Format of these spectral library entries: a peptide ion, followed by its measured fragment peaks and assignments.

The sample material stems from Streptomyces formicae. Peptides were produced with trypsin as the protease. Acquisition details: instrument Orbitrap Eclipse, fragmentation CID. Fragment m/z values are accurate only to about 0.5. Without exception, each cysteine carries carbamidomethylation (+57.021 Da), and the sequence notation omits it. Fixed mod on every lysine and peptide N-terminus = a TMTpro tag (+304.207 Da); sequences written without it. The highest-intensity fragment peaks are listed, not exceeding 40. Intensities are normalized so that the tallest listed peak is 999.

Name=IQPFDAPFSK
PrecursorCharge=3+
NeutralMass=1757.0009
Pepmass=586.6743
m/e | RelativeIntensity | annotation
--- | --- | ---
217.1 | 35 | 
245.1 | 26 | 
332.2 | 27 | 
360.2 | 36 | 
382.7 | 87 | 
383.2 | 27 | 
391.3 | 33 | 
391.9 | 999 | y4^2
395.8 | 30 | 
427.3 | 103 | y5^2
427.8 | 24 | 
431.2 | 38 | 
451.4 | 205 | y1
452.3 | 30 | y1 isotope
453.2 | 146 | b5^2
453.8 | 42 | 
488.8 | 240 | b6^2
489.3 | 76 | 
537.3 | 61 | b7^2
537.8 | 29 | 
538.4 | 188 | y2
539.3 | 25 | y2 isotope
546.3 | 140 | b2
547.3 | 24 | b2 isotope
574.8 | 107 | 
606.8 | 24 | y8^2
610.8 | 45 | b8^2
611.4 | 24 | 
640.4 | 24 | 
645.3 | 22 | b9-H2O^2
654.4 | 141 | b9^2
654.9 | 55 | 
685.4 | 75 | y3
782.5 | 243 | y4
783.5 | 66 | y4 isotope
790.5 | 27 | b4
905.5 | 75 | b5
906.5 | 23 | b5 isotope
976.5 | 487 | b6
977.5 | 172 | b6 isotope
Probability: 0.99